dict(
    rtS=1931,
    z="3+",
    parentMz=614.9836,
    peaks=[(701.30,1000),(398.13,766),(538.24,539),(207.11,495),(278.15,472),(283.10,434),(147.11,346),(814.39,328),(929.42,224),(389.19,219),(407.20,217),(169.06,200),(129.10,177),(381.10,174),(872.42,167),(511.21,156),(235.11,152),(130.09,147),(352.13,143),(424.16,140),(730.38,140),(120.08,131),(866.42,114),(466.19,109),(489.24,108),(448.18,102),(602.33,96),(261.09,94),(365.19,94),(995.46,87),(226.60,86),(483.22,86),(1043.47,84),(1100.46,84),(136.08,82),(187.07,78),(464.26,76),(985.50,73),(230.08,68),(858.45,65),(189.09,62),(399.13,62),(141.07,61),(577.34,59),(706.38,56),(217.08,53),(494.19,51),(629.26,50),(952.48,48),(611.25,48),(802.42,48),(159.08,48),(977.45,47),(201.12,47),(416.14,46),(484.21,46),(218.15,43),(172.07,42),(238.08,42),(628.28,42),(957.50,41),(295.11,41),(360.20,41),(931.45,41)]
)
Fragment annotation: 360.20 = y3 +NAR; 489.24 = y4 +E; 602.33 = y5 +L; 730.38 = y6 +Q; 858.45 = y7 +Q; 217.08 = b2 +SE; 872.42 = b8; 985.50 = b9 +I; 189.09 = a2; 957.50 = a9
Best hit: SEELREGAIQQLENAR - probable, 90%
Modifications: none
Molecular formula: C75H127N25O29
Bond coverage: 7 of 15
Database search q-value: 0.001
Protein match: ATP synthase subunit b, chloroplastic (atpF, P56759)
Taxon: Arabidopsis thaliana
Order taken from the database: S1-E2, E3-A8, N14-R16

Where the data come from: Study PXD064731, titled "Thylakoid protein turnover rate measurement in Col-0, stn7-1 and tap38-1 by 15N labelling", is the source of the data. Species of origin: Arabidopsis thaliana. The sample: strain: Col-0; genotype: wild type; treatment: 15N metabolic labelling. enzyme=trypsin. Acquisition: HCD on Orbitrap Exploris 240.